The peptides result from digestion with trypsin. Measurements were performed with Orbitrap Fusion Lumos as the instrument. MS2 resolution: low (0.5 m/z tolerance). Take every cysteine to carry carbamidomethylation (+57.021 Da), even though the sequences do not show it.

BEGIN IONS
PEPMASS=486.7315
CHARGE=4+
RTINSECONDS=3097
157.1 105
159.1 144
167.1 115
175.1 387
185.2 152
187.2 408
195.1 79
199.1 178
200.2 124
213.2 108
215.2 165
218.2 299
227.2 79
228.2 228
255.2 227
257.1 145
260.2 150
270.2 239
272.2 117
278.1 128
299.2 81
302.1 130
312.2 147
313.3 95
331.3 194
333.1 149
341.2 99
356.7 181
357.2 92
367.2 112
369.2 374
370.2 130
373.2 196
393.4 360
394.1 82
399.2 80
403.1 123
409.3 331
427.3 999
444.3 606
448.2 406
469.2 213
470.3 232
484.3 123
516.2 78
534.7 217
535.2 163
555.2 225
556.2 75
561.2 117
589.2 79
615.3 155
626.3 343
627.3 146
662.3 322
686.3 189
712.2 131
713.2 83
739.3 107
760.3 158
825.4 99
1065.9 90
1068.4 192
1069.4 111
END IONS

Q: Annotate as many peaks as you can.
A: {"175.1": "y1 +R", "312.2": "y2 +H", "369.2": "y3 +G", "185.2": "y3^2+", "484.3": "y4 +D", "555.2": "y5 +A", "278.1": "y5^2+", "626.3": "y6 +A", "739.3": "y7 +L", "712.2": "b5", "825.4": "b6 +I", "1068.4": "b8 +WG", "534.7": "b8^2+", "686.3": "b11-H2O^2+", "157.1": "y1-H2O or y2^2+", "159.1": "immonium W", "370.2": "y3 13C", "556.2": "y5 13C", "627.3": "y6 13C", "1069.4": "b8 13C"}

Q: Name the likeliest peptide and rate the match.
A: HRCEEIWGHLAADGHR [very strong]

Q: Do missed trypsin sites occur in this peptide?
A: 1, namely after R2.

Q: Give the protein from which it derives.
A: ATP-dependent RNA helicase RhlB (rhlB, Q8XAT4), residues 267 to 282.

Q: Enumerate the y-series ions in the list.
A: y1, y2, y3, y4, y5, y6 and y7.